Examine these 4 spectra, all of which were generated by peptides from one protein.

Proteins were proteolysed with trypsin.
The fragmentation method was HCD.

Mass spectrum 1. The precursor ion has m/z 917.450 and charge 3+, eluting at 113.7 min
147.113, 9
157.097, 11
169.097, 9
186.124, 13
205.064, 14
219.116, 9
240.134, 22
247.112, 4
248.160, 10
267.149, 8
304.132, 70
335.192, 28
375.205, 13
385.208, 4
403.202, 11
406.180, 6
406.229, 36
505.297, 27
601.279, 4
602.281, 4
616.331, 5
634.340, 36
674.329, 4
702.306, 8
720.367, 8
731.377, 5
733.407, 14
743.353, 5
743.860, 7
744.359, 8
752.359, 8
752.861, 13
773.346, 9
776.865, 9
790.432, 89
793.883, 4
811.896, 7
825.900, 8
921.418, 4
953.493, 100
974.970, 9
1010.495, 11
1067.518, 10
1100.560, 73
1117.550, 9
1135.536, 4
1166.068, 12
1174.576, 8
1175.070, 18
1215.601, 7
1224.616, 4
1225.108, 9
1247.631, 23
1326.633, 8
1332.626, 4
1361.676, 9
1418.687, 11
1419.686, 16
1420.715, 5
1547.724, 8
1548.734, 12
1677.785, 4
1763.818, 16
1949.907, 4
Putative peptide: VGM(ox)VNTLAK(cam)SEEGNFFYGVEVASTK
Certainty: fairly confident
Labelled peaks:
147.11	y1
157.10	b2
205.06	internal GM(ox)
219.12	internal M(ox)V-CO
240.13	b3-CH4SO
247.11	internal M(ox)V
248.16	y2
304.13	b3
335.19	y3
375.21	a4
385.21	internal GVEV
403.20	b4
406.23	y4
505.30	y5
616.33	y6-H2O
634.34	y6
731.38	b7
733.41	y7
743.35	b14-H2O^2
743.86	b14-H2O^2 iso1
744.36	b14-H2O^2 iso2
752.36	b14^2
752.86	b14^2 iso1
790.43	y8
825.90	b15^2
953.49	y9
974.97	y17^2
1010.50	y18^2
1100.56	y10
1117.55	y20^2
1166.07	y21-NH3^2
1174.58	y21^2
1175.07	y21^2 iso1
1215.60	y22-NH3^2
1247.63	y11
1361.68	y12
1418.69	y13
1419.69	y13 iso1
1547.72	y14
1548.73	y14 iso1
1763.82	y16

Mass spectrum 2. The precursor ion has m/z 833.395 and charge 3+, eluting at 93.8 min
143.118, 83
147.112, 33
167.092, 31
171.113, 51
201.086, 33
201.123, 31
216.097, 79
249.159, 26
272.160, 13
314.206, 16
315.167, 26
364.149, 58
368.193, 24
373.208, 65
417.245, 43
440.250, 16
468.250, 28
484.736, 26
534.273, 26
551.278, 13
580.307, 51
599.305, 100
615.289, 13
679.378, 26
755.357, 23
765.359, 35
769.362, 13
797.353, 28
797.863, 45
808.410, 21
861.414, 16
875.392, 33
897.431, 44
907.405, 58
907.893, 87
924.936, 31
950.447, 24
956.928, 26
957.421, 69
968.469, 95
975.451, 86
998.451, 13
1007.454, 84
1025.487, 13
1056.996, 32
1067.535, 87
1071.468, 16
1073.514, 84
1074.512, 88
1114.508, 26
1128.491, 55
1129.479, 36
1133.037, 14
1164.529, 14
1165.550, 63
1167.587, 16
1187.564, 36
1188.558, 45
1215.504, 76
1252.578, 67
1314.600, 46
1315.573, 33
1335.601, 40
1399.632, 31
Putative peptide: GLTNVTVGYH(cam)M(ox)SPEMEVYGNVK
Certainty: fairly confident
Labelled peaks:
143.12	a2
147.11	y1
171.11	b2
272.16	b3
315.17	internal TNV
368.19	b4-H2O
417.25	y4
468.25	b5-NH3
580.31	y5
615.29	b11-NH3^2
679.38	y6
765.36	y13-CH4SO^2
797.35	y13^2
808.41	y7
875.39	y15-CH4SO^2
907.41	y15^2
924.94	y16-CH4SO^2
956.93	y16^2
975.45	y17-CH4SO^2
998.45	y17-H2O^2
1007.45	y17^2
1057.00	y18^2
1164.53	y20^2
1165.55	y10
1252.58	y11
1399.63	y12

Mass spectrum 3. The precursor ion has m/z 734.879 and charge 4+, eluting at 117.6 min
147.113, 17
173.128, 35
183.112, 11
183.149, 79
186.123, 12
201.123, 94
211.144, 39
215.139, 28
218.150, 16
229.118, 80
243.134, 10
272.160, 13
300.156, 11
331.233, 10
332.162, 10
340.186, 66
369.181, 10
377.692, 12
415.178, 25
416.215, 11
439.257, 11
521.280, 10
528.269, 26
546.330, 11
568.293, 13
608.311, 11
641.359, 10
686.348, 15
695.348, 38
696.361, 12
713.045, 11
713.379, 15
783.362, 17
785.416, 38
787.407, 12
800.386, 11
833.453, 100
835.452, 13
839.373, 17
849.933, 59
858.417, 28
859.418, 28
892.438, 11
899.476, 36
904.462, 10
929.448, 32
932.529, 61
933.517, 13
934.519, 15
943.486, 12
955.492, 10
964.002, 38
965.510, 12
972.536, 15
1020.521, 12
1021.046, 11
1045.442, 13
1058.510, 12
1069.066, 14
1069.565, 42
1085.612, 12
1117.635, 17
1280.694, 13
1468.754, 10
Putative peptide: VEADLNGTPIEVETTSYK(cam)VGMVNTLAK
Certainty: fairly confident
Labelled peaks:
147.11	y1
183.15	internal PI-CO
201.12	a2
211.14	internal PI
215.14	internal TL
218.15	y2
229.12	b2
243.13	internal IE
272.16	a3
300.16	b3
331.23	y3
340.19	internal PIE
415.18	b4
439.26	internal PIEV
528.27	b5
546.33	y5
713.05	y19^3
713.38	y19^3 iso1
783.36	b8-NH3
785.42	y14^2
800.39	b8
833.45	y8
849.93	y15^2
899.48	y16^2
932.53	y9
955.49	y17-NH3^2
964.00	y17^2
1020.52	y18^2
1069.07	y19^2
1117.64	y10
1280.69	y11
1468.75	y13

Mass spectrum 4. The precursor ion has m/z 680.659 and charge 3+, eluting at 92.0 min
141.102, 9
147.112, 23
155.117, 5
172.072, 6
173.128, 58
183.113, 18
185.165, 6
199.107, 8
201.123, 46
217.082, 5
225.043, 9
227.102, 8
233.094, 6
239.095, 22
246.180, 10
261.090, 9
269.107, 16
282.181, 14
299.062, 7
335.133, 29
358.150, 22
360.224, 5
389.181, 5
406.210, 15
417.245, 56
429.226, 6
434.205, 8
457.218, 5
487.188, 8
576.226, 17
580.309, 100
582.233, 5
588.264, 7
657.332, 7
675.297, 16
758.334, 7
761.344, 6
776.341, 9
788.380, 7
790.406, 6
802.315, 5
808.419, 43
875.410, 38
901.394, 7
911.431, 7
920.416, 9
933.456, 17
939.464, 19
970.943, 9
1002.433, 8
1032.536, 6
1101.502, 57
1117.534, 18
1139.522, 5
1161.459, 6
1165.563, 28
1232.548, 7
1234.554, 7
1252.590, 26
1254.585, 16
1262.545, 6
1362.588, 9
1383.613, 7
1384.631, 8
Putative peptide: VTVGYHMSPEMEVYGNVK
Certainty: confident
Labelled peaks:
147.11	y1
172.07	internal GN
173.13	a2
183.11	b2-H2O
199.11	internal PE-CO
201.12	b2
227.10	internal PE
233.09	internal EM-CO
246.18	y2
261.09	internal EM
269.11	internal HM
282.18	b3-H2O
335.13	internal YGN
358.15	internal GYH
360.22	y3
417.25	y4
434.21	internal VYGN
457.22	internal VGYH
487.19	internal PEME
580.31	y5
657.33	b6
788.38	b7
790.41	y7-H2O
808.42	y7
875.41	b8
911.43	y16-H2O^2
920.42	y16^2
939.46	y8
970.94	y17^2
1101.50	b10
1165.56	y10
1232.55	b11
1234.55	y11-H2O
1252.59	y11
1383.61	y12

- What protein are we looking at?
  Major outer membrane protein (Bd0427, Q6MQN4, Bdellovibrio bacteriovorus).

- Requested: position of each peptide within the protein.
  GLTNVTVGYHMSPEMEVYGNVK (191-212), VTVGYHMSPEMEVYGNVK (195-212), VEADLNGTPIEVETTSYKVGMVNTLAK (216-242), VGMVNTLAKSEEGNFFYGVEVASTK (234-258).

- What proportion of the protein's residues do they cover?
  They account for 65 of the protein's 353 residues (18%).